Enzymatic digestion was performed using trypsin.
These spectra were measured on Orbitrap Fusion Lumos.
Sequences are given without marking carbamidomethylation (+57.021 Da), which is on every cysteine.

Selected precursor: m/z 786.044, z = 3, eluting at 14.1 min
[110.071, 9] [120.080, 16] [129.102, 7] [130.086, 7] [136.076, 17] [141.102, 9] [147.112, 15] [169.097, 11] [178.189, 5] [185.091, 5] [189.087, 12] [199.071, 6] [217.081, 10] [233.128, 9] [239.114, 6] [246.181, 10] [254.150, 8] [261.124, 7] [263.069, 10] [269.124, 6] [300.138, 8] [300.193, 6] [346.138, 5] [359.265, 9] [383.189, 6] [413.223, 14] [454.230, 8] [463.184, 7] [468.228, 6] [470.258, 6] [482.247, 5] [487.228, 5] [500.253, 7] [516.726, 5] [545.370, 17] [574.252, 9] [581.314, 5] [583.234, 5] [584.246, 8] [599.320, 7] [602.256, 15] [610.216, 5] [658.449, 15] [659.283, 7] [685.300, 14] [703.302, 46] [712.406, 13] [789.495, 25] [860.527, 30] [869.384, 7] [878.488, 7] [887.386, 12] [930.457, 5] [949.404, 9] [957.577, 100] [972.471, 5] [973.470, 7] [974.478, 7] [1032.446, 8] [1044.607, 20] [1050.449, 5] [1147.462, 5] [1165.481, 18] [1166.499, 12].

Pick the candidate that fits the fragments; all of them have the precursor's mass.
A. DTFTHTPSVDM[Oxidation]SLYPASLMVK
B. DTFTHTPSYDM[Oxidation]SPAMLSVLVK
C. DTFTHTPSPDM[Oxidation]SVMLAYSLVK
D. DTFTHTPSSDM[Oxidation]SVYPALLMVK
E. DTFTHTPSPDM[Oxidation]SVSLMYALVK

Option B: DTFTHTPSYDM[Oxidation]SPAMLSVLVK. Totals of matched b and y ions: 6 for A, 15 for B, 7 for C, 6 for D and 7 for E.

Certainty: 99%
Peak identities: 957.577 -> y9+, 703.302 -> b6+, 860.527 -> y8+, 789.495 -> y7+, 1044.607 -> y10+, 1165.481 -> b10+, 545.370 -> y5+, 136.076 -> Imm-Y, 120.080 -> Imm-F, 658.449 -> y6+, 602.256 -> b5+, 147.112 -> y1+, 685.300 -> b6-H2O+, 413.223 -> internal PAML, 887.386 -> b8+, 189.087 -> a2+, 169.097 -> internal PA, 217.081 -> b2+, 263.069 -> internal DM[Oxidation], 246.181 -> y2+, 110.071 -> Imm-H, 359.265 -> y3+, 141.102 -> internal PA-CO, 300.138 -> internal PAM, 584.246 -> b5-H2O+, 1032.446 -> b9-H2O+, 463.184 -> internal PSYD, 869.384 -> b8-H2O+, 129.102 -> y1-H2O+, 500.253 -> internal PAMLS, 599.320 -> internal PAMLSV, 130.086 -> y1-NH3+, 239.114 -> internal TH, 300.193 -> internal LSV, 199.071 -> b2-H2O+, 487.228 -> internal TFTH, 185.091 -> internal PS, 1050.449 -> b9+, 346.138 -> b3-H2O+, 610.216 -> internal PSYDM[Oxidation], 1147.462 -> b10-H2O+, 516.726 -> b9-H2O++